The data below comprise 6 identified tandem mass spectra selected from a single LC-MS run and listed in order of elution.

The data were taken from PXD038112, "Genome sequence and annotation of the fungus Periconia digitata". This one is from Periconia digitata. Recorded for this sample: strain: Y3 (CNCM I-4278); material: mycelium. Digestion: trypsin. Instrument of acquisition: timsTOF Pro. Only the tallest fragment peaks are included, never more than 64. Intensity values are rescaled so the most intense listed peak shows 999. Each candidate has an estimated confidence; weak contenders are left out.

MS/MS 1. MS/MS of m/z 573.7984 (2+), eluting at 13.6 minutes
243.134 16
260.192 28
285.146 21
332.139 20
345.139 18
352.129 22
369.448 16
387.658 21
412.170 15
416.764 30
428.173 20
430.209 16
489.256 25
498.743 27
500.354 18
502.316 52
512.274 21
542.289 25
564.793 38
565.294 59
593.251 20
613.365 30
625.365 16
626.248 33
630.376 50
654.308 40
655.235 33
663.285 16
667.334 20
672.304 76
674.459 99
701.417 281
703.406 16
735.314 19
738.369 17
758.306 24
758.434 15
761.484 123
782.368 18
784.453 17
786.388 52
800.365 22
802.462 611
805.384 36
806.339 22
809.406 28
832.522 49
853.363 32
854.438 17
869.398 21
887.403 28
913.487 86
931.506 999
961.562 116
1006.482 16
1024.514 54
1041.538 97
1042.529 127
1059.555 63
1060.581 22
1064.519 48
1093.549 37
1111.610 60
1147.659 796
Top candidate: SQETAQEIIK
Match confidence: 0.99
Alternative assignments: none
Modified residues: none
Molecular formula: C48H83N13O19
Error: -9.2 ppm
From protein: ZW10 C-terminal helical domain-containing protein (PDIGIT_LOCUS14769, A0A9W4XUW9)
Peak assignments: 243.134 (EI internal); 260.192 (y_2); 345.139 (b_3); 428.173 (b_4-H2O); 502.316 (y_4); 564.793 (p-H2O(2+)); 565.294 (p-NH3(2+)); 613.365 (y_5-NH3); 630.376 (y_5); 701.417 (y_6); 784.453 (y_7-H2O); 802.462 (y_7); 869.398 (b_8-H2O); 887.403 (b_8); 913.487 (y_8-H2O); 931.506 (y_8); 1041.538 (y_9-H2O); 1042.529 (y_9-NH3); 1059.555 (y_9)

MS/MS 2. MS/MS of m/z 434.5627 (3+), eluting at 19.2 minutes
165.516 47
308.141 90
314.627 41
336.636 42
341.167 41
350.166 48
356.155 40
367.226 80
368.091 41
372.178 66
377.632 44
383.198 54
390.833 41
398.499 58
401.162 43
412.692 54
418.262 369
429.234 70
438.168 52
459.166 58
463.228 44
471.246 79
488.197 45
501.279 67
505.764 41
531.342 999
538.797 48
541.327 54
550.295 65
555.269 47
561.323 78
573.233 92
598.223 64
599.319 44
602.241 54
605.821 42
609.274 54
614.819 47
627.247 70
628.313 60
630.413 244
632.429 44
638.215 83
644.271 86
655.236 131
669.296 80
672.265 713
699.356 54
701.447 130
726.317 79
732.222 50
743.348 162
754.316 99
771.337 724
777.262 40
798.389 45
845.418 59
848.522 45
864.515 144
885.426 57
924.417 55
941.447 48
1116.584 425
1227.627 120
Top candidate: GQDHYAVLGITK
Match confidence: 0.99
Alternative assignments: none
Modified residues: none
Molecular formula: C58H92N16O18
Error: -8.7 ppm
From protein: J domain-containing protein (PDIGIT_LOCUS13171, A0A9W4URB0)
Peak assignments: 336.636 (b_6(2+)); 418.262 (y_4); 438.168 (b_4); 501.279 (y_9(2+)); 531.342 (y_5); 550.295 (y_10-NH3(2+)); 630.413 (y_6); 644.271 (a_6); 655.236 (b_6-NH3); 672.265 (b_6); 701.447 (y_7); 754.316 (b_7-NH3); 771.337 (b_7); 864.515 (y_8); 924.417 (b_9-NH3); 941.447 (b_9); 1116.584 (y_10); 1227.627 (y_11-NH3)

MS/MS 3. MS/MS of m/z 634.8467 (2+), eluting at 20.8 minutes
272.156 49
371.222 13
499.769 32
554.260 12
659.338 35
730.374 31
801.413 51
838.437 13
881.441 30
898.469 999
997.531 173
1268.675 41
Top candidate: TGIVPAANQIER
Match confidence: 0.90
Alternative assignments: none
Modified residues: none
Molecular formula: C54H93N17O18
Error: -7.6 ppm
From protein: NADP-dependent oxidoreductase domain-containing protein (PDIGIT_LOCUS5697, A0A9W4UC70)
Peak assignments: 272.156 (b_3); 371.222 (b_4); 659.338 (y_5); 730.374 (y_6); 801.413 (y_7); 881.441 (y_8-NH3); 898.469 (y_8); 997.531 (y_9); 1268.675 (p)

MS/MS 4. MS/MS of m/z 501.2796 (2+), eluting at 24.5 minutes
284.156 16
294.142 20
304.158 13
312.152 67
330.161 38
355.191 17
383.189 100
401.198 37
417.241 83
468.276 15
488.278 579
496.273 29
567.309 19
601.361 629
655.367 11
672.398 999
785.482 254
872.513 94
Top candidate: ESIAIAIER
Match confidence: 0.99
Alternative assignments: none
Modified residues: none
Molecular formula: C43H76N12O15
Error: -10.6 ppm
From protein: Cell division control protein 48 (PDIGIT_LOCUS14113, A0A9W4XYZ5)
Peak assignments: 304.158 (y_2); 312.152 (b_3-H2O); 330.161 (b_3); 383.189 (b_4-H2O); 401.198 (b_4); 417.241 (y_3); 488.278 (y_4); 496.273 (b_5-H2O); 567.309 (b_6-H2O); 601.361 (y_5); 655.367 (y_6-NH3); 672.398 (y_6); 785.482 (y_7); 872.513 (y_8)

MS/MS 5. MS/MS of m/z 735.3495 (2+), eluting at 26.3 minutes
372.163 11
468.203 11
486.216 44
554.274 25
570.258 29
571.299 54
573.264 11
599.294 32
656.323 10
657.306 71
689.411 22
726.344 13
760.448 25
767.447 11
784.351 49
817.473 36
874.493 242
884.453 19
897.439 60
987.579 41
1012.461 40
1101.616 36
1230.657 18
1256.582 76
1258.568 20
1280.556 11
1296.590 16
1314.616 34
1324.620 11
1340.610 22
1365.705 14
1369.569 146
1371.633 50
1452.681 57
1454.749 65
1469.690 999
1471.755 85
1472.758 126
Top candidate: VGGPFDLVDHDGNK
Match confidence: 0.90
Alternative assignments: none
Modified residues: none
Molecular formula: C64H96N18O22
Error: -6.9 ppm
From protein: Uncharacterized protein (PDIGIT_LOCUS10835, A0A9W4UKM6)
Peak assignments: 570.258 (y_5); 573.264 (b_6); 657.306 (y_12(2+)); 726.344 (p-H2O(2+)); 784.351 (y_7); 897.439 (y_8); 1012.461 (y_9); 1256.582 (y_11); 1296.590 (y_12-NH3); 1469.690 (p)

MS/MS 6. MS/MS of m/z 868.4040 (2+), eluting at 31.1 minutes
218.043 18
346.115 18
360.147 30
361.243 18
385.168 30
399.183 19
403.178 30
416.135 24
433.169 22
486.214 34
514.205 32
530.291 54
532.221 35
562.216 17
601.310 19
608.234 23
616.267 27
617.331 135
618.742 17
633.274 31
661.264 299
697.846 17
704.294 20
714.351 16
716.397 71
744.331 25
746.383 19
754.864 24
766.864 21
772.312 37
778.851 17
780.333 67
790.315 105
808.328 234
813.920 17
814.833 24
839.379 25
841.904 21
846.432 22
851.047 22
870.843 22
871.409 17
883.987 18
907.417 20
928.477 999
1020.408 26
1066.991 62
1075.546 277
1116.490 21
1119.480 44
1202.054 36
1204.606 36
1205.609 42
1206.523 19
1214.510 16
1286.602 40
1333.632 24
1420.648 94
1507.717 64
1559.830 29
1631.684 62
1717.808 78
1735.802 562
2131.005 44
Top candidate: DISSEEFPDVSGNAIR
Match confidence: 0.99
Alternative assignments: none
Modified residues: none
Molecular formula: C73H114N20O29
Error: -7.3 ppm
From protein: N,N-dimethylformamidase beta subunit-like C-terminal domain-containing protein (PDIGIT_LOCUS2369, A0A9W4U5D7)
Peak assignments: 385.168 (b_4-H2O); 399.183 (PDVS internal); 403.178 (b_4); 514.205 (b_5-H2O); 530.291 (y_5); 532.221 (b_5); 617.331 (y_6); 661.264 (b_6); 716.397 (y_7); 780.333 (a_7); 790.315 (b_7-H2O); 808.328 (b_7); 928.477 (y_9); 1020.408 (b_9); 1075.546 (y_10); 1119.480 (b_10); 1204.606 (y_11); 1205.609 (y_11 iso1); 1206.523 (b_11); 1333.632 (y_12); 1420.648 (y_13); 1735.802 (p)